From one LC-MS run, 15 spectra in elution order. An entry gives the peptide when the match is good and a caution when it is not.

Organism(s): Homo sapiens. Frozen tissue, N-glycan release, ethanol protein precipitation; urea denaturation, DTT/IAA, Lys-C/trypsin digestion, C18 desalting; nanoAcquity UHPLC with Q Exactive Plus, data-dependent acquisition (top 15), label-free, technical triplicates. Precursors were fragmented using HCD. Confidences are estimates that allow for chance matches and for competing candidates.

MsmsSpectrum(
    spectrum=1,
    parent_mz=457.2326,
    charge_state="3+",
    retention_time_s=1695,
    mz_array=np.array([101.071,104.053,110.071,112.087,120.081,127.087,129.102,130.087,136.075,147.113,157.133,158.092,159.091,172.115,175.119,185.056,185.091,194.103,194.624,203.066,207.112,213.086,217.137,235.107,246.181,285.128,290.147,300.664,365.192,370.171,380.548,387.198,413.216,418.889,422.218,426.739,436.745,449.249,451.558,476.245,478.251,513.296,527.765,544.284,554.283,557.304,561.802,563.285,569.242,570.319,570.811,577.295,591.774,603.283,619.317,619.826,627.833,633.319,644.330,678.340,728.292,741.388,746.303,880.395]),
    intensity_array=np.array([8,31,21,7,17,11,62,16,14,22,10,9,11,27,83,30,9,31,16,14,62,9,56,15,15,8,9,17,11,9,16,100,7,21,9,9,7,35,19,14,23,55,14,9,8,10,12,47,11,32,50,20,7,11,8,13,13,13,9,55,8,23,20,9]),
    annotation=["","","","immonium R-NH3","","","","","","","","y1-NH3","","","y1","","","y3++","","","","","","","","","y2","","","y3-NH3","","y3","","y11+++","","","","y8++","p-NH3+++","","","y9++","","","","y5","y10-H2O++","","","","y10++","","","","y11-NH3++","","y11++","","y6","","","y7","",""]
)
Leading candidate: DNN(+0.98)KRPSGIPDR - 60%; or DN(+0.98)NKRPSGIPDR - 40%
The fragments leave the site open.

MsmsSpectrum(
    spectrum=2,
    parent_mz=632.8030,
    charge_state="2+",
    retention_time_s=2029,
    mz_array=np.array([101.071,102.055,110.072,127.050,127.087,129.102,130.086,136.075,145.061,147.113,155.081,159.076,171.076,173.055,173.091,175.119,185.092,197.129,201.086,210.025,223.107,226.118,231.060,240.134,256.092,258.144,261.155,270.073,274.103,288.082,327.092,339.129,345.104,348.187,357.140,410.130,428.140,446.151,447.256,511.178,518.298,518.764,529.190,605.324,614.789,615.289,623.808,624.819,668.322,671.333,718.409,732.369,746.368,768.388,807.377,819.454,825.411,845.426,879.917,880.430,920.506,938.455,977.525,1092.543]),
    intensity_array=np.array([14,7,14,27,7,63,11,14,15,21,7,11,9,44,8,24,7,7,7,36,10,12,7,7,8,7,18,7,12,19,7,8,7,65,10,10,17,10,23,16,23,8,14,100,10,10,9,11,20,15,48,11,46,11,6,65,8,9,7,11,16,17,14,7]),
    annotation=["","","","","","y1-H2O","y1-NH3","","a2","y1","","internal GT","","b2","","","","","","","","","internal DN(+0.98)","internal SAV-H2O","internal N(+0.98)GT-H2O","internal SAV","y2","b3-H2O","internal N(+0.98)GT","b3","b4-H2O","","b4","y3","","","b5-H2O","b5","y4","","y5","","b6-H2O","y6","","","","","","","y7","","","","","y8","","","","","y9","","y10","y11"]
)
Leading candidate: GDN(+0.98)GTTISAVSNK - 99%
Precursor error: -2.2 ppm; Matched intensity: 59%; Bond coverage: 11 of 12

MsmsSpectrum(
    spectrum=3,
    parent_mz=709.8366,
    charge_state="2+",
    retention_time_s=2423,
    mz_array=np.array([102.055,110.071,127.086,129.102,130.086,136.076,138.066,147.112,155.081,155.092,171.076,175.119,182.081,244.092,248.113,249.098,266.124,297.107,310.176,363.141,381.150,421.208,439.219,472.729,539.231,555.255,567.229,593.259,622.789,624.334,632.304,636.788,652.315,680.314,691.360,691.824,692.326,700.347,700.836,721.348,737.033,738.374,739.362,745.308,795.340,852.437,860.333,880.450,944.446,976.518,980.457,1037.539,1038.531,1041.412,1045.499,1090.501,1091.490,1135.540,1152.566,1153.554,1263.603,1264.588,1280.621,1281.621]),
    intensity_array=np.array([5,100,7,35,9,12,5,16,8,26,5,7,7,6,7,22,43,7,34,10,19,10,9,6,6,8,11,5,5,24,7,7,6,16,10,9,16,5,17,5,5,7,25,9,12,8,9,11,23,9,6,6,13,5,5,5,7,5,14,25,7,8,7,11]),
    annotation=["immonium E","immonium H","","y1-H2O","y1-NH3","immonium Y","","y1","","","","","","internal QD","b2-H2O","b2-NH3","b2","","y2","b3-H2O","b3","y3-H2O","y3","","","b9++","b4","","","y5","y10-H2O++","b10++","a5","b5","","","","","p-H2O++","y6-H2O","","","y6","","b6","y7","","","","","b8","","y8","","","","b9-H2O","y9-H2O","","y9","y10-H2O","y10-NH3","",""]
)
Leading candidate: HQDWLN(+0.98)GKEYK - 99%
Precursor error: -2.8 ppm; Matched intensity: 68%; Bond coverage: 8 of 10

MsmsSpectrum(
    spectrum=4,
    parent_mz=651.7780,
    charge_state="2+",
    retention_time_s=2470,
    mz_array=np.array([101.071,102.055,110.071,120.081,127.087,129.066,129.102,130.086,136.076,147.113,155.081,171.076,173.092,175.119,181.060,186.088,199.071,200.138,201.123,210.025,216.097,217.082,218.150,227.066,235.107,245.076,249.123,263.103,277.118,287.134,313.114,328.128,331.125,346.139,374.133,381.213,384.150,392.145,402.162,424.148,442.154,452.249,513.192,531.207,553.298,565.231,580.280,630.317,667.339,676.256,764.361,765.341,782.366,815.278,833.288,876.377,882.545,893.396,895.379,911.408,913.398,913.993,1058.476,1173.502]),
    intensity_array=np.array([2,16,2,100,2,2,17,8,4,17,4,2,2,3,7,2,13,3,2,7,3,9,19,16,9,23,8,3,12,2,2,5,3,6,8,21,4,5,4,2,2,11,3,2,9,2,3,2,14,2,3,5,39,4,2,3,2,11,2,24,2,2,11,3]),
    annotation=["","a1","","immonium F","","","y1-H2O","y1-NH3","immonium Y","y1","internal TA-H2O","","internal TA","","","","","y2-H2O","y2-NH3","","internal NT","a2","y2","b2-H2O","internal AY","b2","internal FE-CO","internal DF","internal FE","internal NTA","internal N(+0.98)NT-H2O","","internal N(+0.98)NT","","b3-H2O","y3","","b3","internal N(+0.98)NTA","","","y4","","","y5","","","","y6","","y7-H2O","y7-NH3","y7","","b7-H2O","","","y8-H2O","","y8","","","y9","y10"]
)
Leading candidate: EDFEN(+0.98)NTAYAK - 98%
Precursor error: +0.2 ppm; Matched intensity: 84%; Bond coverage: 10 of 10

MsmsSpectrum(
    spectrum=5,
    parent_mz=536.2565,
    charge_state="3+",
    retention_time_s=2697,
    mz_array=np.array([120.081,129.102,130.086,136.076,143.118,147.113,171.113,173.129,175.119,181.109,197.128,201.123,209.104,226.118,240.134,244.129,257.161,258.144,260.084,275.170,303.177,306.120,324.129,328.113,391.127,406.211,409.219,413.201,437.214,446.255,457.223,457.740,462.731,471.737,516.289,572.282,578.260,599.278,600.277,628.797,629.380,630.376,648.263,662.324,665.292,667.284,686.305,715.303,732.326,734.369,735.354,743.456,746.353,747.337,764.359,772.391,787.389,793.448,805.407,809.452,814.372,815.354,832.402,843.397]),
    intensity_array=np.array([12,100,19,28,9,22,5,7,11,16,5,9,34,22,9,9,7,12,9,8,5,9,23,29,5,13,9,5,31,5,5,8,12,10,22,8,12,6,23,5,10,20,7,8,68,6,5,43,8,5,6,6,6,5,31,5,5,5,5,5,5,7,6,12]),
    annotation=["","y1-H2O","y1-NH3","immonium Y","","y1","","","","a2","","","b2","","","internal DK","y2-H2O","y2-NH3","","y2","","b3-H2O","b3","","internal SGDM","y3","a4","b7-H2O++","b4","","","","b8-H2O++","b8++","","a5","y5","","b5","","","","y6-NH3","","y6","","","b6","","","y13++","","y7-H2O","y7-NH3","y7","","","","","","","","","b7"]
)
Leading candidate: HADIYDKVSGDMQK - 99%
Precursor error: +1.2 ppm; Matched intensity: 67%; Bond coverage: 12 of 13

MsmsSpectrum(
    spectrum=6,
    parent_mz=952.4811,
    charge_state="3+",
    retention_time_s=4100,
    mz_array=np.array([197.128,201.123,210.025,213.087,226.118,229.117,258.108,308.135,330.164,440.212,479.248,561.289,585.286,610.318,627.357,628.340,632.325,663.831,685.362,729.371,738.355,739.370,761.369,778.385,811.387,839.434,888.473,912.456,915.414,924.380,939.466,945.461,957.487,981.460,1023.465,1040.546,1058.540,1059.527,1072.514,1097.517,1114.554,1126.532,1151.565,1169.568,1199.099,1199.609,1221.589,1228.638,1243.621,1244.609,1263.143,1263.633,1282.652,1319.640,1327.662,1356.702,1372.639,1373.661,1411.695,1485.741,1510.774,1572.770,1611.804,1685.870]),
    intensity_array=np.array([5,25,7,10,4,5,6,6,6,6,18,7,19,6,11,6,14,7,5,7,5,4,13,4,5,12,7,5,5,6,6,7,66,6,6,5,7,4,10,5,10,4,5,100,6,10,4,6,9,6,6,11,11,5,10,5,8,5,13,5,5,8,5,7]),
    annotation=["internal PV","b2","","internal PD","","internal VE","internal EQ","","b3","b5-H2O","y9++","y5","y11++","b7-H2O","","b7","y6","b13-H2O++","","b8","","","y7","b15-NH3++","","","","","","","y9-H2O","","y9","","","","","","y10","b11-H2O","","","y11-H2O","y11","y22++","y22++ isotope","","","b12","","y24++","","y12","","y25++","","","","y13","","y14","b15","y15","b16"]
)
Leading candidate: TVEGAGLTEEQKTVEIPDPVEAGEEVK with an M+1 precursor - 90%
Matched intensity: 71%; Bond coverage: 15 of 26

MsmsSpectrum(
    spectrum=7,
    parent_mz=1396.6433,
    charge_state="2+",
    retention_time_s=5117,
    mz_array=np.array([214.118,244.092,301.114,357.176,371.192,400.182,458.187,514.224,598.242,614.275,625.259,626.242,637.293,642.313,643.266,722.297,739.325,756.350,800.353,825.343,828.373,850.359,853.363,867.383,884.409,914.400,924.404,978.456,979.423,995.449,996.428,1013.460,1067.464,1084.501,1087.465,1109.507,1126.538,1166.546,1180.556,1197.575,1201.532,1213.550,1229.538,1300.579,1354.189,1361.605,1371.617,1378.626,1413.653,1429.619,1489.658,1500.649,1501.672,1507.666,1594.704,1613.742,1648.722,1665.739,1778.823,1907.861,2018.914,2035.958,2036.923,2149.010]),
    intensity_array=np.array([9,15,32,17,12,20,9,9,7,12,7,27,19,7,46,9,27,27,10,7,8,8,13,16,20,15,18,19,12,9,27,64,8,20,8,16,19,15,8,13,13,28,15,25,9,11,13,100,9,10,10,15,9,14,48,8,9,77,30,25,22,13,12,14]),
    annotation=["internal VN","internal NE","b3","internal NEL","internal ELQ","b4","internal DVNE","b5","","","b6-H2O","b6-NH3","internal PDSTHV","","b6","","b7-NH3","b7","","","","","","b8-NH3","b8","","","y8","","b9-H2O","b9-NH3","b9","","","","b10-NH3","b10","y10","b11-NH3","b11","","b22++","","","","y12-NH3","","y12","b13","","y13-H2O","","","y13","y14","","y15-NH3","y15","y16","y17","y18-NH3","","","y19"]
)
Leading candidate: NADVNELQEIASEPDSTHVYNVAEF with an M+1 precursor - 90%
Matched intensity: 75%; Bond coverage: 14 of 24

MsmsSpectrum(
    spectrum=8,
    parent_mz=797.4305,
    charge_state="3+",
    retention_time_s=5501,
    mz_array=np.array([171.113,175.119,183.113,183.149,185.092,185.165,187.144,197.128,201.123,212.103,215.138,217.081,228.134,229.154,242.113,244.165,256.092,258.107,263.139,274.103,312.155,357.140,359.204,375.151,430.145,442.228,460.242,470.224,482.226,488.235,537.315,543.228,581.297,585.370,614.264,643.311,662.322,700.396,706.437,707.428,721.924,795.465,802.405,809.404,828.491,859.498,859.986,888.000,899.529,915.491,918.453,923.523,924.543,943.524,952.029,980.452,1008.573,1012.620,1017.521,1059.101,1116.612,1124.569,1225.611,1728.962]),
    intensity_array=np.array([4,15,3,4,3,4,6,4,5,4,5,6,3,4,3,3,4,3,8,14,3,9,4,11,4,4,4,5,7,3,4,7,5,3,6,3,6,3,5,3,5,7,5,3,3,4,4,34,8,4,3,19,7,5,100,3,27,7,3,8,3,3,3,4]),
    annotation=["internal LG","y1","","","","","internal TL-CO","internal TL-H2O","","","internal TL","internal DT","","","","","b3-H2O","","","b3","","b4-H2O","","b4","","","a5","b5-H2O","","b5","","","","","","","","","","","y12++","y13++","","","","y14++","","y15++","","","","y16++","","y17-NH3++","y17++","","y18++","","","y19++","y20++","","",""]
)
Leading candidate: TGDTLGAGQFSFQRPLLVLVDR - 90%
Precursor error: -2.4 ppm; Matched intensity: 64%; Bond coverage: 10 of 21

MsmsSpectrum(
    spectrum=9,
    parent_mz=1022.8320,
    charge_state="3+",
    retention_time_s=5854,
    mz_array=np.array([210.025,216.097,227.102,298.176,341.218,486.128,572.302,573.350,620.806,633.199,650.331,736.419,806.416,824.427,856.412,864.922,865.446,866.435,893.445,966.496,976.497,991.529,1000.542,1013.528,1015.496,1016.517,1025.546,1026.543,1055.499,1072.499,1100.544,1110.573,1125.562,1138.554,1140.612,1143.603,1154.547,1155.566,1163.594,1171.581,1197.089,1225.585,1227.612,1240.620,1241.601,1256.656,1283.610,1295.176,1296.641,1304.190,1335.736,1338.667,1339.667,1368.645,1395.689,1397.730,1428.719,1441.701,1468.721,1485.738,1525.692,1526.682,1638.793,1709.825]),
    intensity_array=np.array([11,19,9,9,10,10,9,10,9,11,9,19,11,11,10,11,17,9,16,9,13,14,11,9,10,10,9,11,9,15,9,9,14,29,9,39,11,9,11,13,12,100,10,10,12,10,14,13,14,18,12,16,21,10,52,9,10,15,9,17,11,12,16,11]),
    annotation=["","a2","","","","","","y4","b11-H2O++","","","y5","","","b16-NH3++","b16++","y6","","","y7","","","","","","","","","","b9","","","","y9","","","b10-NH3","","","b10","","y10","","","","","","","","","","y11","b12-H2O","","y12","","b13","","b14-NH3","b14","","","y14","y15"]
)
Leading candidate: QDTTYINHVVSVAGWGISDGTEYWIVR - 99%
Precursor error: -4.6 ppm; Matched intensity: 46%; Bond coverage: 13 of 26

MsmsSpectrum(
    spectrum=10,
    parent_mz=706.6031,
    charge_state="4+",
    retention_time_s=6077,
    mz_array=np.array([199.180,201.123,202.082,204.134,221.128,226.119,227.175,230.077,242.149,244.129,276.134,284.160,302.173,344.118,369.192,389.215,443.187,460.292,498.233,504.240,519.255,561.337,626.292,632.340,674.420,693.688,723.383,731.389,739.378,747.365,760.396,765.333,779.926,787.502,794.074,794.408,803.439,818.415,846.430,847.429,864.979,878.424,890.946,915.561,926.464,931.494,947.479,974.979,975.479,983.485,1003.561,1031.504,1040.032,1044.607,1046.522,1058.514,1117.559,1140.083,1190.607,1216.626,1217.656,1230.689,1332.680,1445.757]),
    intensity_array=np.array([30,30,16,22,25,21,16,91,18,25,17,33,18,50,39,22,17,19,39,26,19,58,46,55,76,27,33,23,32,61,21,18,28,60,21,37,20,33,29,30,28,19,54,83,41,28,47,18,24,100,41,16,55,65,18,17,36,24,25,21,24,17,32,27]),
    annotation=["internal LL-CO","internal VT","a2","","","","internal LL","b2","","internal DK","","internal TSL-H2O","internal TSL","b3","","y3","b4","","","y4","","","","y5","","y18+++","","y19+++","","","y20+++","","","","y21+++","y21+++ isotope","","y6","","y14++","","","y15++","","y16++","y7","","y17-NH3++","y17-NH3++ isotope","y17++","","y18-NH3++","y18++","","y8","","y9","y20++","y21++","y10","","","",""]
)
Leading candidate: NDNVTSLLNASSDKFVADLWKDVDR with an M+1 precursor - 90%
Matched intensity: 50%; Bond coverage: 18 of 24

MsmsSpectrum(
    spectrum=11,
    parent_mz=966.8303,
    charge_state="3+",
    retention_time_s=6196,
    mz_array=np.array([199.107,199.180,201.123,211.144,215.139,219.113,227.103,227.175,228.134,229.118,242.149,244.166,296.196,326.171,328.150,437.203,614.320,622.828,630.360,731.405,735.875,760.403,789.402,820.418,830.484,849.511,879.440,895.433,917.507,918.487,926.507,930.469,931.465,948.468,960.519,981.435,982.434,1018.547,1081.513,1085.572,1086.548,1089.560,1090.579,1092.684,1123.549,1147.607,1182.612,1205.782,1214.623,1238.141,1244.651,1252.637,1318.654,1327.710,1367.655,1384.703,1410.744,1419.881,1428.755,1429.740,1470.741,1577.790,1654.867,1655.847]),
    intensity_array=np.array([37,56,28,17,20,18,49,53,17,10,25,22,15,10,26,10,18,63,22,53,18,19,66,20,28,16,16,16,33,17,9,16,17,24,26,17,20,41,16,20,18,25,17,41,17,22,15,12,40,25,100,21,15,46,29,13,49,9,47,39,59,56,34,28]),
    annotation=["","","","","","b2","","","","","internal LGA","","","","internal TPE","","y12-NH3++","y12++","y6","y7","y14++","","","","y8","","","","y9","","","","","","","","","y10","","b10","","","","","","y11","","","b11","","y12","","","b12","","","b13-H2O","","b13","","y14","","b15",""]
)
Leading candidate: AFLGALLDHFEITPEPETSVTGDRVAL - 90%
Precursor error: -4.1 ppm; Matched intensity: 42%; Bond coverage: 12 of 26

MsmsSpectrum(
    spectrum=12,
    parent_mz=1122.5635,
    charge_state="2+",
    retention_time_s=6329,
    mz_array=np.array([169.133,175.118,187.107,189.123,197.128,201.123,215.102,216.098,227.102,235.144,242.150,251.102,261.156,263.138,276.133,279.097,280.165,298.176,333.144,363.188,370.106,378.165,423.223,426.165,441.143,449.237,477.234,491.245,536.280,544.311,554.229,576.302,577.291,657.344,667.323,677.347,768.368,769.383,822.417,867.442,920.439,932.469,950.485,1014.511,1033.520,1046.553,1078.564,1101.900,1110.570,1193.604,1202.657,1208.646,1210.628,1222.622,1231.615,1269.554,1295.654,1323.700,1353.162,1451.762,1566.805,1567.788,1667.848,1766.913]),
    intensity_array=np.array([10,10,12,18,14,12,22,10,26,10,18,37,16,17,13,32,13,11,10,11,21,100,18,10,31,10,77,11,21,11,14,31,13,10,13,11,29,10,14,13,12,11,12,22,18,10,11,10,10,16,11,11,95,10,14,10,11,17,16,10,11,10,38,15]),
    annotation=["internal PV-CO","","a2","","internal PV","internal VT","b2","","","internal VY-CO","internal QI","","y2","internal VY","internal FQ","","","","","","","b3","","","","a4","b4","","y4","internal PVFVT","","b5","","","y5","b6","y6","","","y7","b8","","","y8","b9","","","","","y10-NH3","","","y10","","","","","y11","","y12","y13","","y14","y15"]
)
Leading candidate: DVYVVTDQIPVFVTMFQKN with an M+1 precursor - 90%
Matched intensity: 59%; Bond coverage: 14 of 18

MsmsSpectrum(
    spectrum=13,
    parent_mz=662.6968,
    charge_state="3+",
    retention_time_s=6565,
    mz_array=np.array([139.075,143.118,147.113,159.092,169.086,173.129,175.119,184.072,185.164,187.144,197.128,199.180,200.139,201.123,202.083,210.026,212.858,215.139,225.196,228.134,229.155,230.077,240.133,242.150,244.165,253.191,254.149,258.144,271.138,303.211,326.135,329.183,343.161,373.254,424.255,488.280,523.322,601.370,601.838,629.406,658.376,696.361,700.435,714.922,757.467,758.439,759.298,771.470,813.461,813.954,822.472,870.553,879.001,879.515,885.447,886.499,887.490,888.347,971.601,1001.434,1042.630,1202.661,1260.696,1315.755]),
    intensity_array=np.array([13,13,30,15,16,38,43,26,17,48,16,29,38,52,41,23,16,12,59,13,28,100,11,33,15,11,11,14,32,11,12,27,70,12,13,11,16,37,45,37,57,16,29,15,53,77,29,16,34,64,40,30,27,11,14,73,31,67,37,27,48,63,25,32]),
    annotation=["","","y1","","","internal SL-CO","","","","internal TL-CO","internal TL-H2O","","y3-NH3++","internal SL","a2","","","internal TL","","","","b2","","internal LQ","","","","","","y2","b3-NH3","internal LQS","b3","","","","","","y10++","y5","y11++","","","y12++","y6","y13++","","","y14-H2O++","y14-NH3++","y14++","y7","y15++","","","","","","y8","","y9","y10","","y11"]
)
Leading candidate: NDLQSLLC(+57.02)ATLQNVLRK - 99%
Precursor error: -2.1 ppm; Matched intensity: 59%; Bond coverage: 13 of 16

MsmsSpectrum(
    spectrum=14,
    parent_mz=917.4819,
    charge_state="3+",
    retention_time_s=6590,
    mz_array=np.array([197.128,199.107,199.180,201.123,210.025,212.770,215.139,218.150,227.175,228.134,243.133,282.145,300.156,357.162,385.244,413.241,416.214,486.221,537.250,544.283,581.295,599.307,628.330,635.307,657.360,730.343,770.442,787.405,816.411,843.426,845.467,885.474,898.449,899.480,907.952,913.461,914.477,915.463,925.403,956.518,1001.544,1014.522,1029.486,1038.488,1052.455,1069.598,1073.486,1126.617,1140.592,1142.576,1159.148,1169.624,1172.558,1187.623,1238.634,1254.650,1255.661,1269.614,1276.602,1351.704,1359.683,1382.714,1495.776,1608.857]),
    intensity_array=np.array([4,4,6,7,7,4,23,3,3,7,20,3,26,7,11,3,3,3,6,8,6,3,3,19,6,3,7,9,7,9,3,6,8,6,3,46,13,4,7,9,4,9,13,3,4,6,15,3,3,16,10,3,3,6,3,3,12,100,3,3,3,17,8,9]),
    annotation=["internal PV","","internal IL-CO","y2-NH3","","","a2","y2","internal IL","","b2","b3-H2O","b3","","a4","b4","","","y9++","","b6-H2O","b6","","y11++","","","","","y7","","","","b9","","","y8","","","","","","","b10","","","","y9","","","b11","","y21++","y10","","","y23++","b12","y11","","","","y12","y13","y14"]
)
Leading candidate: IEGIADLGEMILLLPVC(+57.02)PPEEKDAK - 99%
Precursor error: -1.6 ppm; Matched intensity: 68%; Bond coverage: 15 of 24

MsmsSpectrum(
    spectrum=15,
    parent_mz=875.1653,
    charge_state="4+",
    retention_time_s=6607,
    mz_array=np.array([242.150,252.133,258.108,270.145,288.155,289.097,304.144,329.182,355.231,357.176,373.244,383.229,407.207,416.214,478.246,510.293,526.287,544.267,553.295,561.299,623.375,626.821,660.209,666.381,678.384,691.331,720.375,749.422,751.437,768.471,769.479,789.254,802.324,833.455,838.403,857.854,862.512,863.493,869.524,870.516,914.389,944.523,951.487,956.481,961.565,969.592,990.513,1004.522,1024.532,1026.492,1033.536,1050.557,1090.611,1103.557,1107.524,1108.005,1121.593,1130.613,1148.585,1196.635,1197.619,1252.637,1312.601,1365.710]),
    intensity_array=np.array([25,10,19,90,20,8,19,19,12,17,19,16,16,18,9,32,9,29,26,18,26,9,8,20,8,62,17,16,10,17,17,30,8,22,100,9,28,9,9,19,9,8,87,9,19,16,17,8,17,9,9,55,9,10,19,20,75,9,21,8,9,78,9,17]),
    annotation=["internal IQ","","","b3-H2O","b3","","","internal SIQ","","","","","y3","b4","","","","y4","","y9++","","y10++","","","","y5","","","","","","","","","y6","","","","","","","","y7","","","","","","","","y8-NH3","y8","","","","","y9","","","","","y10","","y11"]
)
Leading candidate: SSIQATTAAGSGHPTSC(+57.02)C(+57.02)SAAEIMAVLFFHTMR - 90%
Precursor error: +9.3 ppm; Matched intensity: 51%; Bond coverage: 11 of 32